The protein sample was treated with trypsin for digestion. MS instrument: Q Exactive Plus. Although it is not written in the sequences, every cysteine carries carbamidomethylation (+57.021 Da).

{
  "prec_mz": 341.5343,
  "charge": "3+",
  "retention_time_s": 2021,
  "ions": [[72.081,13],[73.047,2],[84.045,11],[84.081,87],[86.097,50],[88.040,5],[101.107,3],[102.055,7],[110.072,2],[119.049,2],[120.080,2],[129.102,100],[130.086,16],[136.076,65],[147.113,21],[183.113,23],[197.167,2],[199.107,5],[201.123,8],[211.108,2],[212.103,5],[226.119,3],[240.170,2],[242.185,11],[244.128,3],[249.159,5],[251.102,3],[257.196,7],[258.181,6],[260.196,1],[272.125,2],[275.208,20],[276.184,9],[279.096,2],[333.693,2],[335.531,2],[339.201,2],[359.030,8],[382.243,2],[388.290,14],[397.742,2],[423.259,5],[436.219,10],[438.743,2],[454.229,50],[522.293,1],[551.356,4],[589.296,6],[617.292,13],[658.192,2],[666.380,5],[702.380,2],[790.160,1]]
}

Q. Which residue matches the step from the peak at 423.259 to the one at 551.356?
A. The match is lysine (K): gap 128.097, residue mass 128.095.

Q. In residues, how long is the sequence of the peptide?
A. 8 residues.

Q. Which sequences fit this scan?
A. KIDDKYLK
Estimated probability: 0.95
Alternative assignments: none in contention

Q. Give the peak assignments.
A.
147.113 y1
260.196 y2
423.259 y3
551.356 y4
276.184 y4(2+)
666.380 y5
333.693 y5(2+)
242.185 b2
438.743 b7(2+)
129.102 y1-18
130.086 y1-17
339.201 b3-18
454.229 b4-18
101.107 a1
335.531 p-18(3+)
84.081 imm. K-17
86.097 imm. L/I
88.040 imm. D
136.076 imm. Y

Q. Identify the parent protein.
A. AT-rich interactive domain-containing protein, putative (PBANKA_0102400, A0A509AGM9), residues 1339 to 1346.

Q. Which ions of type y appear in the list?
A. y1, y2, y3, y4 and y5.